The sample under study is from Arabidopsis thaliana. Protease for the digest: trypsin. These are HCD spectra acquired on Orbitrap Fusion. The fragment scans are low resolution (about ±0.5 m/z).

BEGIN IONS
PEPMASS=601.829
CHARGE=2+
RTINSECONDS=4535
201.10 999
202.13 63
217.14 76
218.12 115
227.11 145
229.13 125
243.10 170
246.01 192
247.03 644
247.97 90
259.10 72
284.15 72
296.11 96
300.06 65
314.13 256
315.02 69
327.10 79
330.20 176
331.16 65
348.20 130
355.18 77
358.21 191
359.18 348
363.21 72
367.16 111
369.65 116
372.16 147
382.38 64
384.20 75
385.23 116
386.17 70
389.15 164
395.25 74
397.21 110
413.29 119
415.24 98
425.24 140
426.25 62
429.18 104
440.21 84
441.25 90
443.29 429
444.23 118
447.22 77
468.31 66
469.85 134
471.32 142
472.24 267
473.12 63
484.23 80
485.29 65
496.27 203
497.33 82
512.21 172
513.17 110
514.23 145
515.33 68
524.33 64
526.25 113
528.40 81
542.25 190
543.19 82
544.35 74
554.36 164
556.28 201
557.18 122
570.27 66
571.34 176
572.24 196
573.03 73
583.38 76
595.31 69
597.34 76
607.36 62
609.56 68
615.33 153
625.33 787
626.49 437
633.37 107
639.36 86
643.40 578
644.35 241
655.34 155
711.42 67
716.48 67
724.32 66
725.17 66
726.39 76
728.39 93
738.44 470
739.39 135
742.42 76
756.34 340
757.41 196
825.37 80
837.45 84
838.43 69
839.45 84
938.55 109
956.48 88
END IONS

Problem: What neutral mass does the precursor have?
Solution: Applying (m/z − 1.00728) × 2 yields 1201.643 Da.

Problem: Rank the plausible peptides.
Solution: SIIEEALVTVE
How sure: 0.99

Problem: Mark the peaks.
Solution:
201.10  b2
625.33  b6-H2O
247.03  y2
643.40  b6
738.44  b7-H2O
443.29  b4
756.34  b7
314.13  b3
644.35  b6 M+1
757.41  b7 M+1
572.24  b5
542.25  y5-H2O
425.24  b4-H2O
739.39  b7-H2O M+1
348.20  y3
444.23  b4 M+1
938.55  b9-H2O
429.18  y4-H2O
415.24  a4
296.11  b3-H2O
956.48  b9
837.45  b8-H2O
543.19  y5-H2O M+1
447.22  y4
742.42  y7-H2O